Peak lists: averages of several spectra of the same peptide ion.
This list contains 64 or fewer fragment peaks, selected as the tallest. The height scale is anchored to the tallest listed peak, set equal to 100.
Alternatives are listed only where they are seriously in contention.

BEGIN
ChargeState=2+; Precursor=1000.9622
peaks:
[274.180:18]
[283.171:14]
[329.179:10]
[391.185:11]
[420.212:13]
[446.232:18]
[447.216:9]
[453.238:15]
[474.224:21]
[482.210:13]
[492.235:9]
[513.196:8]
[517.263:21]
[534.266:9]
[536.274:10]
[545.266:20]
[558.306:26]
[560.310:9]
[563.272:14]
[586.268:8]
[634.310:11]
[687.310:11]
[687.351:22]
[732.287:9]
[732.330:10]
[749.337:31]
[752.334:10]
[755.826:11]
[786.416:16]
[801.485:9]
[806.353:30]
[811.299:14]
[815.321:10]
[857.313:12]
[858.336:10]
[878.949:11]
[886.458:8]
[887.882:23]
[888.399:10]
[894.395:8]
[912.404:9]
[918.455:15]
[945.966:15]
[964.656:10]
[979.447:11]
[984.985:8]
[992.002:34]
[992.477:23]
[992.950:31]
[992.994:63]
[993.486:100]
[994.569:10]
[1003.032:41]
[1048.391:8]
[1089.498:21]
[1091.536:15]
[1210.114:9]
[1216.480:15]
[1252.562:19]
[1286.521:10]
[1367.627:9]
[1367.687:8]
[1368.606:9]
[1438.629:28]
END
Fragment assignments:
y2 +VR: 274.180
y4 +HF: 558.306
y5 +E: 687.351
y6 +V: 786.416
y9 +GDM: 1089.498
y9 2+: 545.266
y10 +Y: 1252.562
y12 +AD: 1438.629
b4: 391.185
b5 +T: 492.235
b6 +A: 563.272
b7 +A: 634.310
b8 +D: 749.337
b9 +Y: 912.404
b5-H2O: 474.224
b9-H2O: 894.395
Best match: AGVYTAADYGDMVEHFVR
Probability correct: 99%
Could also be: none
Elemental formula: C89H129N23O28S; Monoisotopic mass: 1999.9098 Da; Share of listed intensity explained: 26%

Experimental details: Biological source: Zea mays. Dissociation method: CID.